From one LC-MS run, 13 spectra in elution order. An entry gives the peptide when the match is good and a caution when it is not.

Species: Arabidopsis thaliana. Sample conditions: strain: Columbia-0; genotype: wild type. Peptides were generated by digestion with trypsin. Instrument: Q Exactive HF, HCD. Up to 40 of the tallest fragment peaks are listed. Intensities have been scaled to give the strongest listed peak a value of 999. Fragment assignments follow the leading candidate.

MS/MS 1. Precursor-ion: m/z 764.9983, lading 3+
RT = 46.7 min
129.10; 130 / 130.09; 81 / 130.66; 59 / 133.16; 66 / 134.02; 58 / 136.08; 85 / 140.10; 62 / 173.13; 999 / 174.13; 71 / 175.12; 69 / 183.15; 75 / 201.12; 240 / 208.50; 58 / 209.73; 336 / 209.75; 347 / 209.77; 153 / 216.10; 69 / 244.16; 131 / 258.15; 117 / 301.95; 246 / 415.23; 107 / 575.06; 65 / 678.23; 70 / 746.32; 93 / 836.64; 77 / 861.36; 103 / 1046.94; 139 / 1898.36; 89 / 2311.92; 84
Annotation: {"129.10": "y1-H2O", "130.09": "y1-NH3", "173.13": "a2", "174.13": "a2+i", "201.12": "b2", "244.16": "y2", "258.15": "b3", "415.23": "y4", "746.32": "y7", "861.36": "y8", "1046.94": "y20(2+)"}
Match: SIGAEDDKPSAM(ox)DVDSEN(deam)GNPK
Conf.: fairly high
Molecular formula: C91H145N25O42S
Explained intensity: 52%

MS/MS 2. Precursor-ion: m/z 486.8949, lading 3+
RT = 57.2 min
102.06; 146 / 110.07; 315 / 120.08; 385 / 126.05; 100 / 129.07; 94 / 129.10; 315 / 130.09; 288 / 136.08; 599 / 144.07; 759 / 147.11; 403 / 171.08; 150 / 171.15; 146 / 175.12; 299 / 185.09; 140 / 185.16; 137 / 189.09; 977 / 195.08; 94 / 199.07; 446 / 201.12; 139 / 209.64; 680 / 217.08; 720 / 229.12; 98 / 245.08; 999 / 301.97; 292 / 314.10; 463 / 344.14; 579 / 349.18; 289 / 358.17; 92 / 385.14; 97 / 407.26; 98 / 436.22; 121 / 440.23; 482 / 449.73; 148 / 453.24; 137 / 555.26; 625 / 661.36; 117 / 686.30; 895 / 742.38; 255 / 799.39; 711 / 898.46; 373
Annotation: {"102.06": "E immonium", "110.07": "H immonium", "175.12": "y1", "189.09": "a2", "199.07": "b2-H2O", "201.12": "internal EV-CO", "217.08": "b2", "229.12": "internal EV", "245.08": "internal DE", "314.10": "b3-H2O", "344.14": "internal DEV", "440.23": "y4", "449.73": "y8(2+)", "555.26": "y5", "686.30": "y6", "799.39": "y7", "898.46": "y8"}
Match: DTDEVVLMDAHGR selected as M+1
Conf.: high
Molecular formula: C59H96N18O23S
Explained intensity: 59%

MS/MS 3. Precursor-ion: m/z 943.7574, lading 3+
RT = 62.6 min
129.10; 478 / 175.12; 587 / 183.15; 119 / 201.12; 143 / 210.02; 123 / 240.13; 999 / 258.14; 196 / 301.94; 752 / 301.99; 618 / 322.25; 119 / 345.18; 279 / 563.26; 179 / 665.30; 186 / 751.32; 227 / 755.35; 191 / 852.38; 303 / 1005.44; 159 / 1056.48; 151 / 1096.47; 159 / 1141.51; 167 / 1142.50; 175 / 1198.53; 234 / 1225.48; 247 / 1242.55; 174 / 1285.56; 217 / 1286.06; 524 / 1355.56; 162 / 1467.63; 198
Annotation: {"175.12": "y1", "201.12": "internal SI", "240.13": "b3-H2O", "258.14": "b3", "345.18": "b4", "563.26": "y4", "852.38": "y7", "1005.44": "y17(2+)", "1096.47": "y9", "1141.51": "y20(2+)", "1198.53": "y21(2+)", "1225.48": "y10", "1285.56": "y23(2+)", "1286.06": "y23(2+)+i", "1467.63": "y12"}
Match: GSISSNGNTGEEVKLEEEDTSTLC(cam)DR selected as M+2
Conf.: medium
Other possibilities: GSISSN(deam)GNTGEEVKLEEEDTSTLC(cam)DR selected as M+1 [very low]
Either deamidation, or the instrument picked a heavier isotope.

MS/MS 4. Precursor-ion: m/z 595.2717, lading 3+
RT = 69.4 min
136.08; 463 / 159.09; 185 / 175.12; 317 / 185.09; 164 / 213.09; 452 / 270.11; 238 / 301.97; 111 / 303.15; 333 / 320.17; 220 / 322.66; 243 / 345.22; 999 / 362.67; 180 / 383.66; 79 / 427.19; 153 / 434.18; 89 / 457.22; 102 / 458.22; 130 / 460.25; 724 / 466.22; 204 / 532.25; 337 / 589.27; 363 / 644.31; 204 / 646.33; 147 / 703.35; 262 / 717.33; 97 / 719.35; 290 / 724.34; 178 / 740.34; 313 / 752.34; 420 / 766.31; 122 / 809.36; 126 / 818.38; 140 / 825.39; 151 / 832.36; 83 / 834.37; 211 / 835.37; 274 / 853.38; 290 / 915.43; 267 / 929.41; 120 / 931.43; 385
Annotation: {"136.08": "Y immonium", "159.09": "W immonium", "175.12": "y1", "185.09": "internal PD-CO", "213.09": "internal PD", "270.11": "internal PDG", "303.15": "b2-NH3", "320.17": "b2", "322.66": "y5-H2O(2+)", "345.22": "y3", "427.19": "b7(2+)", "457.22": "y8-H2O(2+)", "460.25": "y4", "466.22": "y8(2+)", "532.25": "b4", "589.27": "b5", "644.31": "y5-H2O", "719.35": "y6", "724.34": "a6", "752.34": "b6", "825.39": "a7", "834.37": "y7", "835.37": "b7-H2O", "853.38": "b7", "931.43": "y8"}
Match: YRPDGYTPDGW(ox)DGLR
Conf.: low

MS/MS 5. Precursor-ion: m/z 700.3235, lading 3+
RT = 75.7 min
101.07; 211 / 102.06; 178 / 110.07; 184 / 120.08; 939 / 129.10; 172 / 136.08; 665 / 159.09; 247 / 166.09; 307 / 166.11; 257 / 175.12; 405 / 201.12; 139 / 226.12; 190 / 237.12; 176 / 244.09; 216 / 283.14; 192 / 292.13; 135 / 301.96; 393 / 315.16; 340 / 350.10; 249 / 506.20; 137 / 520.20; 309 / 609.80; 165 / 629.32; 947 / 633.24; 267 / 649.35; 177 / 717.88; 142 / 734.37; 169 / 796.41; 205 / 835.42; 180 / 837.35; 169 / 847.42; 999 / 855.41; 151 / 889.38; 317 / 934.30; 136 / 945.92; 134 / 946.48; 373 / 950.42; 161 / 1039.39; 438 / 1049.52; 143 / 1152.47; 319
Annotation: {"101.07": "Q immonium", "110.07": "H immonium", "120.08": "F immonium", "136.08": "Y immonium", "175.12": "y1", "244.09": "internal QD", "315.16": "y5(2+)", "520.20": "b8(2+)", "629.32": "y5", "633.24": "b5", "847.42": "y7", "946.48": "y8", "1039.39": "b8", "1152.47": "b9"}
Match: HM(ox)AYNYQDLVFAPYGHR selected as M+1
Conf.: fairly high
Molecular formula: C96H132N26O26S
Explained intensity: 57%

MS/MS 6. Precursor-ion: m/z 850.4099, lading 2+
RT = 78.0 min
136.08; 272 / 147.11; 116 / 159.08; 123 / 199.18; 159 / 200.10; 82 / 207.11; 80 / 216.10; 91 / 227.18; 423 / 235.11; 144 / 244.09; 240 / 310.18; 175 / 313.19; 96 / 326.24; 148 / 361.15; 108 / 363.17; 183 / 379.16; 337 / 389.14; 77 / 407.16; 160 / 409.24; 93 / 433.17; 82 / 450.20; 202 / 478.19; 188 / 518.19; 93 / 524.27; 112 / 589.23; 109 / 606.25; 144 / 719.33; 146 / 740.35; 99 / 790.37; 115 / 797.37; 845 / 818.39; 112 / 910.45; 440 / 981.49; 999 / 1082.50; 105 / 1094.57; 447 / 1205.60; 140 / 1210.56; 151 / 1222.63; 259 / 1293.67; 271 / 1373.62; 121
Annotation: {"136.08": "Y immonium", "147.11": "y1", "159.08": "internal GT", "200.10": "internal AQ", "207.11": "internal AY-CO", "216.10": "a3", "235.11": "internal AY", "244.09": "b3", "310.18": "y2", "313.19": "internal AQI", "363.17": "internal YAQ", "379.16": "a4", "407.16": "b4", "409.24": "y3", "450.20": "a5", "478.19": "b5", "524.27": "y4", "589.23": "b6-NH3", "606.25": "b6", "719.33": "b7", "740.35": "y6", "790.37": "b8", "797.37": "y7", "910.45": "y8", "981.49": "y9", "1094.57": "y10", "1205.60": "y11-NH3", "1222.63": "y11", "1293.67": "y12", "1373.62": "b14-NH3"}
Match: GN(deam)AYAQIAIGTDDVYK
Conf.: high
Molecular formula: C75H114N18O27
Explained intensity: 82%

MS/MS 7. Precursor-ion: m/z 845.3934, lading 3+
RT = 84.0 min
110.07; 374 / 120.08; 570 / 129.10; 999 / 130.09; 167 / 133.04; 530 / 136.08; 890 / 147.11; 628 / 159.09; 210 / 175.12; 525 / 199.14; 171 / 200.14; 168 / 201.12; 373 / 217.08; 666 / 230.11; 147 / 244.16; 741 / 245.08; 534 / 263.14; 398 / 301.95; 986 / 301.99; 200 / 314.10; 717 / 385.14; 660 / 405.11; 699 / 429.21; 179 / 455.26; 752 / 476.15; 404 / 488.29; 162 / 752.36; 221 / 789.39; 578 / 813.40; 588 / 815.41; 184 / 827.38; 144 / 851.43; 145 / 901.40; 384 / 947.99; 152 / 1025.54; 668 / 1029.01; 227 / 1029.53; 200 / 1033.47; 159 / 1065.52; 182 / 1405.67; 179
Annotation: {"110.07": "H immonium", "129.10": "y1-H2O", "130.09": "y1-NH3", "133.04": "C(cam) immonium", "136.08": "Y immonium", "147.11": "y1", "201.12": "internal SI", "217.08": "a2", "244.16": "y2", "245.08": "b2", "405.11": "b3", "455.26": "y4", "476.15": "b4", "815.41": "y7", "1025.54": "y9", "1029.01": "y17(2+)"}
Match: DEC(cam)AYQEM(ox)ITHLPLC(cam)SIPNPK selected as M+2
Conf.: fairly high
Molecular formula: C108H170N28O36S3
Explained intensity: 52%

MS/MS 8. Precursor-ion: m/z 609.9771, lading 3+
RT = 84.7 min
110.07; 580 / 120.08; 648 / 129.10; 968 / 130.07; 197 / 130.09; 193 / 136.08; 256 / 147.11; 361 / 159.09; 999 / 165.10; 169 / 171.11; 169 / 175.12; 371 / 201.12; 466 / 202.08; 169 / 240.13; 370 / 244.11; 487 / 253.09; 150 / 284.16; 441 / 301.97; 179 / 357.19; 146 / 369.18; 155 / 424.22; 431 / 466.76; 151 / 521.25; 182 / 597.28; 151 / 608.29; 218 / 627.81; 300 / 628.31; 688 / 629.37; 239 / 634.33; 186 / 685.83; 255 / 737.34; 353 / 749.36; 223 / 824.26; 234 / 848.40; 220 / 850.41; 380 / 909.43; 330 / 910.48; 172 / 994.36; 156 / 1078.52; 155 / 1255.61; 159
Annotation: {"110.07": "H immonium", "159.09": "W immonium", "175.12": "y1", "240.13": "b2-H2O", "369.18": "b3-H2O", "424.22": "b7-H2O(2+)", "521.25": "y3", "608.29": "y9(2+)", "634.33": "y4", "749.36": "y5", "850.41": "y6", "1078.52": "y8"}
Match: EKELLHDITDLQW(diox)R
Conf.: fairly high
Molecular formula: C80H126N22O27
Explained intensity: 34%

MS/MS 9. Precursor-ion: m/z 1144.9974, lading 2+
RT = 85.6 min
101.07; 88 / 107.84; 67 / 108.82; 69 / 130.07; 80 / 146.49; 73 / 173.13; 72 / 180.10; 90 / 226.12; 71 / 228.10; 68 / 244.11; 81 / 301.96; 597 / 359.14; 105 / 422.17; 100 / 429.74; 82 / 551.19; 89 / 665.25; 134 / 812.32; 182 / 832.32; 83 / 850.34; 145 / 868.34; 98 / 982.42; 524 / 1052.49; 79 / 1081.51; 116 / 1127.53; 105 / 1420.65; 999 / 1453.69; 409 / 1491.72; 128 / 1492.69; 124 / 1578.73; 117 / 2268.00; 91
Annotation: {"101.07": "Q immonium", "226.12": "internal PQ", "244.11": "b2", "359.14": "b3", "422.17": "y3", "551.19": "internal FNEC(cam)", "665.25": "y5", "812.32": "y6", "850.34": "b8-H2O", "868.34": "b8", "982.42": "y8", "1081.51": "y9", "1420.65": "y12", "1491.72": "y13", "1578.73": "y14"}
Match: GWDSYTSAPQNVGLFNEC(cam)DK selected as M+1
Conf.: high
Molecular formula: C99H142N26O35S
Explained intensity: 59%
Organism: Arabidopsis thaliana

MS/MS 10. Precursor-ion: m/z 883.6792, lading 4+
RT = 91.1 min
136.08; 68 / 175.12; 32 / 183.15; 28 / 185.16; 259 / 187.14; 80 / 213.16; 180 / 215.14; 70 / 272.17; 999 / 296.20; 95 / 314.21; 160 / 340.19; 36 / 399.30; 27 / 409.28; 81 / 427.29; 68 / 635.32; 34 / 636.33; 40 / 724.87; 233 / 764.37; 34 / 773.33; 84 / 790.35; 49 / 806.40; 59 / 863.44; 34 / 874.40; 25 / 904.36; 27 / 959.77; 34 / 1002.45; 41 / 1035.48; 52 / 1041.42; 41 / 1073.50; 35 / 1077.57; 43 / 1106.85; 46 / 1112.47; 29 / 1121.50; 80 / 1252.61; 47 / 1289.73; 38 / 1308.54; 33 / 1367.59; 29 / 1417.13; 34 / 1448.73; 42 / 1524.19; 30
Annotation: {"136.08": "Y immonium", "175.12": "y1", "185.16": "a2", "187.14": "internal TL-CO", "213.16": "b2", "215.14": "internal TL", "272.17": "y2", "296.20": "b3-H2O", "314.21": "b3", "340.19": "internal PIE", "399.30": "a4", "409.28": "b4-H2O", "427.29": "b4", "773.33": "y6", "790.35": "y14(2+)", "904.36": "y7", "1002.45": "y26(3+)", "1035.48": "y27(3+)", "1041.42": "y8", "1106.85": "y29(3+)", "1112.47": "y9", "1121.50": "y19(2+)", "1289.73": "b12"}
Match: LVTLVEAGQHLQPIEYC(cam)PAEAVAHMPC(cam)EDPR selected as M+1
Conf.: fairly high
Molecular formula: C153H240N42O48S3
Explained intensity: 76%

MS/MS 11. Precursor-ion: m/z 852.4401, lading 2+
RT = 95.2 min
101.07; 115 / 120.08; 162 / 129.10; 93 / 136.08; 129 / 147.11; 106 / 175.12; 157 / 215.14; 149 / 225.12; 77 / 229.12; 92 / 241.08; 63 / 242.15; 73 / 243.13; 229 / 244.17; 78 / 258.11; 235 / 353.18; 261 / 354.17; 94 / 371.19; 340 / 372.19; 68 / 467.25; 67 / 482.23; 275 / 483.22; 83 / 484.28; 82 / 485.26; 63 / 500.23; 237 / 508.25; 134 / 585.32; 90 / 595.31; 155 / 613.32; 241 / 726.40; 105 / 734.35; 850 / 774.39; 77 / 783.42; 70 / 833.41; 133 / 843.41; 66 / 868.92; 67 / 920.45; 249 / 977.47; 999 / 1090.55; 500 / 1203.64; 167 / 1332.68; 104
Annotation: {"101.07": "Q immonium", "120.08": "F immonium", "175.12": "y1", "215.14": "a2", "225.12": "b2-H2O", "242.15": "internal LQ", "243.13": "b2", "258.11": "internal QE", "353.18": "b3-H2O", "354.17": "b3-NH3", "371.19": "b3", "482.23": "b4-H2O", "484.28": "internal LQEL", "500.23": "b4", "508.25": "y4", "585.32": "a5", "595.31": "b5-H2O", "613.32": "b5", "726.40": "b6", "734.35": "y6", "783.42": "b7", "833.41": "y7", "920.45": "y8", "977.47": "y9", "1090.55": "y10", "1203.64": "y11", "1332.68": "y12"}
Match: ELQELLGSVPEGFER selected as M+1
Conf.: high
Molecular formula: C75H119N19O26
Explained intensity: 86%

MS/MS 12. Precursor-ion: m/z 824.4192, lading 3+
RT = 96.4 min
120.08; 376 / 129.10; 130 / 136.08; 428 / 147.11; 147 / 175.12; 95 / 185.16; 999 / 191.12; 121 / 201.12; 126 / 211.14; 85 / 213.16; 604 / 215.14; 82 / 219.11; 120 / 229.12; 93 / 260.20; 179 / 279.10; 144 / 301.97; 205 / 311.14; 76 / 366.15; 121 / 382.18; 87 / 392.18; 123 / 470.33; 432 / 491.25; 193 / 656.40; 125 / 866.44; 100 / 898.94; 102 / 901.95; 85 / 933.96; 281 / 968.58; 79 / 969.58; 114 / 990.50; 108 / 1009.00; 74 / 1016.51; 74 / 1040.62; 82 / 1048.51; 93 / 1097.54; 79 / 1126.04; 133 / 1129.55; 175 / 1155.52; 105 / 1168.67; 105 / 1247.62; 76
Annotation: {"129.10": "y1-H2O", "136.08": "Y immonium", "147.11": "y1", "185.16": "a2", "201.12": "internal DI-CO", "211.14": "internal LP", "213.16": "b2", "229.12": "internal DI", "260.20": "y2", "279.10": "internal YD", "392.18": "internal YDI", "470.33": "y4", "491.25": "b4", "933.96": "y17(2+)", "990.50": "y18(2+)", "1097.54": "y20-CH4SO(2+)", "1129.55": "y20(2+)"}
Match: LVYDIAM(ox)YSGANHSADYLPILK selected as M+1
Conf.: fairly high
Molecular formula: C113H172N26O34S
Explained intensity: 62%

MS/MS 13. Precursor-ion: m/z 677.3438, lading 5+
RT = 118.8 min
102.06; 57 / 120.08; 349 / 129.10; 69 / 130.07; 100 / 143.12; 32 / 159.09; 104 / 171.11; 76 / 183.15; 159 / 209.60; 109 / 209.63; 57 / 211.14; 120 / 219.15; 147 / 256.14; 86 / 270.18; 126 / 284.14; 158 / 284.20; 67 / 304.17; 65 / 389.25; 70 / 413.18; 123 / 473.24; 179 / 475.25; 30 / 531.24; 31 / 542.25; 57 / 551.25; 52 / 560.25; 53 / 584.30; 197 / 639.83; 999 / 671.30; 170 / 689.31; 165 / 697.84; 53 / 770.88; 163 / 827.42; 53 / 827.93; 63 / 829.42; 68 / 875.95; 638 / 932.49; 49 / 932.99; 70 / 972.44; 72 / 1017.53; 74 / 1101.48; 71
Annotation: {"102.06": "E immonium", "120.08": "F immonium", "143.12": "internal GL-CO", "159.09": "W immonium", "171.11": "internal GL", "183.15": "internal LP-CO", "211.14": "internal LP", "256.14": "internal PW-CO", "270.18": "internal VGL", "284.14": "internal PW", "284.20": "internal GLL", "304.17": "internal FVG", "389.25": "y3", "413.18": "internal PWE", "473.24": "internal PLFD", "531.24": "b5", "542.25": "b10-H2O(2+)", "551.25": "b10(2+)", "560.25": "internal PWEF", "584.30": "y15(3+)", "639.83": "y11(2+)", "671.30": "b7-H2O", "689.31": "b7", "770.88": "y13(2+)", "827.42": "y14(2+)", "827.93": "y14(2+)+i", "875.95": "y15(2+)", "932.49": "y16(2+)", "932.99": "y16(2+)+i", "972.44": "b9", "1017.53": "y18(2+)", "1101.48": "b10"}
Match: DKESAGTPWEFVGLLPLFDPPRHDSAETIR selected as M+2
Conf.: fairly high
Molecular formula: C153H230N40O47
Explained intensity: 88%